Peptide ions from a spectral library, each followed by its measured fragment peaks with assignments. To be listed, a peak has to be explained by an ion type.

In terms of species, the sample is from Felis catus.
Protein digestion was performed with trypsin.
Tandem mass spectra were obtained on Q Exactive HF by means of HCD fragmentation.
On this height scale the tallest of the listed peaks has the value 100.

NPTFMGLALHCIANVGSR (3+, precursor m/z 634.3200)
158.093 12 y1-NH3
175.118 49 y1
195.076 13 b2-NH3
212.102 15 b2
242.148 17 int. GLA
319.168 11 y3
478.737 16 y9++
532.276 12 y5
603.315 47 y6
716.401 43 y7
819.410 100 y8
956.469 71 y9
1069.538 17 y10
1140.601 37 y11
Conf.: near certain